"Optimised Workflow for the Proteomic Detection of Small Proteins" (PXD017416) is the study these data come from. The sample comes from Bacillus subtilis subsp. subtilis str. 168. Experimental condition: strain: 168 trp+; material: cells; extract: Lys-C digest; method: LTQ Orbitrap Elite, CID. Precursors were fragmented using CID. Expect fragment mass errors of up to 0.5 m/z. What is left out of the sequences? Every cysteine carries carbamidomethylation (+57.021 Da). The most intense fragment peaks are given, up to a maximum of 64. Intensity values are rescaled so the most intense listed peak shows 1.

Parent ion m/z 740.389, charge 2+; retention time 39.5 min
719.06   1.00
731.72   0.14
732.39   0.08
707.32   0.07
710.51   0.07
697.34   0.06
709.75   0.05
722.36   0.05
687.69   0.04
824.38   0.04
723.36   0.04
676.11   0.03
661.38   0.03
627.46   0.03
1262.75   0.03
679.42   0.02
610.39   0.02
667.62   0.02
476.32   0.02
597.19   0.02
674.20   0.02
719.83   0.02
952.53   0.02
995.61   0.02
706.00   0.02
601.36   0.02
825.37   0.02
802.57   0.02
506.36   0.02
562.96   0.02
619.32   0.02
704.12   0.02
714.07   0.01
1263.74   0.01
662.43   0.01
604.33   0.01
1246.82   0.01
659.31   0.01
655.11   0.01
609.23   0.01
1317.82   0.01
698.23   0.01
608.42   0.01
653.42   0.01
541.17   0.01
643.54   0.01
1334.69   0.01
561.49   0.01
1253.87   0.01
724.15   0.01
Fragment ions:
y4: 476.32
y6: 661.38
y7: 824.38
b10: 1262.75
p-H2O++: 731.72
y6 iso1: 662.43
y7 iso1: 825.37
b10 iso1: 1263.74
Suggested sequence: [Carbamyl]-LLEEKYGKEEAK - less likely, 35%; LLEEK[Carbamyl]YGKEEAK - less likely, 5%; something unlisted - about even, 60%
Positional isomers that this scan does not fully resolve.
Precursor neutral mass: 1478.763 Da